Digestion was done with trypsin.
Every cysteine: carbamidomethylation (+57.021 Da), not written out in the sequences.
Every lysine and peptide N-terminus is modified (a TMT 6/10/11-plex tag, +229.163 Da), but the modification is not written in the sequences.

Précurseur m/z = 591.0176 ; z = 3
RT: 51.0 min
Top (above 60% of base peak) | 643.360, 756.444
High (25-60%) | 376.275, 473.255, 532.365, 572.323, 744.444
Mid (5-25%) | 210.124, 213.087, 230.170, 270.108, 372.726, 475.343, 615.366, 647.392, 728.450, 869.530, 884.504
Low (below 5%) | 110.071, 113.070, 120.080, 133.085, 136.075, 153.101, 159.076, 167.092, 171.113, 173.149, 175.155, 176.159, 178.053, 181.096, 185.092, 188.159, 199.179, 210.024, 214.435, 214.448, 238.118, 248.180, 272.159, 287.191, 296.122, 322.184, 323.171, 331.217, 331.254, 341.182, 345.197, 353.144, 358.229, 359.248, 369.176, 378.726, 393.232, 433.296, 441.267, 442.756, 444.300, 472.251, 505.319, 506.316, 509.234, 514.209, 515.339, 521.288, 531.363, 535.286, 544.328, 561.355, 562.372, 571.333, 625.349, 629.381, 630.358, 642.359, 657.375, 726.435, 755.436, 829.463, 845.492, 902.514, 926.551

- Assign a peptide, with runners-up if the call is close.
  GADVALIGTPDGVK (99%)

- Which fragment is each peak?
  376.275 -> y1, 475.343 -> y2, 532.365 -> y3, 647.392 -> y4, 744.444 -> y5, 372.726 -> y5^2, 845.492 -> y6, 902.514 -> y7, 287.191 -> b1, 358.229 -> b2, 473.255 -> b3, 572.323 -> b4, 643.360 -> b5, 756.444 -> b6, 869.530 -> b7, 926.551 -> b8, 359.248 -> y1-NH3, 515.339 -> y3-NH3, 629.381 -> y4-H2O, 726.435 -> y5-H2O, 884.504 -> y7-H2O, 442.756 -> y7-H2O^2, 625.349 -> b5-H2O, 544.328 -> a4, 615.366 -> a5, 728.450 -> a6, 159.076 -> GT internal, 171.113 -> VA internal, 185.092 -> PD-CO internal, 213.087 -> PD internal, 270.108 -> PDG internal, 272.159 -> IGT internal, 369.176 -> PDGV internal, 230.170 -> whole tag

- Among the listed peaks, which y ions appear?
  y1, y2, y3, y4, y5, y6 and y7.

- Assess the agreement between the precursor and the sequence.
  The m/z calculates to 591.0170, so the error is +0.9 ppm.

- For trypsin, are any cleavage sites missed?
  No missed cleavages.

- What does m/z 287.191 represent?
  m/z 287.191 is assigned as b1, that is, the first residue (G), charge 1+.